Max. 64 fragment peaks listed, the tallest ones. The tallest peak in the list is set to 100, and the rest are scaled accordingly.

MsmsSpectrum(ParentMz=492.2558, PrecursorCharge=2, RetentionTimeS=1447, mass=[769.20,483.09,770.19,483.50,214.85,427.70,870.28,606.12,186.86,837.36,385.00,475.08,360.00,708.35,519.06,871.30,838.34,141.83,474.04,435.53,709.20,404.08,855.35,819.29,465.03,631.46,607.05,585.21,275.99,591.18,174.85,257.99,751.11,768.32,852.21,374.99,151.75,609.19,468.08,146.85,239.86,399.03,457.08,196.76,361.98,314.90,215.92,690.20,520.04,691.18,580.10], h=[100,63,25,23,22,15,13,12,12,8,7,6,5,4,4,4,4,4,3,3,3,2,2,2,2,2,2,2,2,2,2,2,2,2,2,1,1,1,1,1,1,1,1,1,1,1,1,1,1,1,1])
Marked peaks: 404.08: y4, 519.06: y5 +D, 606.12: y6 +S, 769.20: y7 +Y, 385.00: y7²⁺, 870.28: y8 +T, 435.53: y8²⁺, 214.85: b2 +IT, 837.36: b8, 360.00: b3-H2O, 186.86: a2, 483.09: precursor-H2O²⁺, 520.04: y5 isotope, 607.05: y6 isotope, 770.19: y7 isotope, 838.34: b8 isotope, 871.30: y8 isotope
Sequences that fit: {"ITYSDGTVK": "99%"}
PTMs: none
Molecular formula: C43H70N10O16
Monoisotopic mass: 982.4971 Da
Precursor error: -0.1 ppm
Explained intensity: 74%
Cleavages seen: 6 of 8
Source protein: Aconitate hydratase (acnA, A0A7Y2R871)
Protein positions: 856-864
Measured neutral mass: 982.497 Da

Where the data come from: This one is from Rhizobium cf. leguminosarum. Recorded for this sample: material: whole cell lysate; treatment: sulfoquinovose. Proteins were digested with trypsin. The measurements used LTQ Orbitrap Elite as the mass spectrometer and CID for fragmentation. Fragment masses are of low resolution, good to about 0.5 m/z.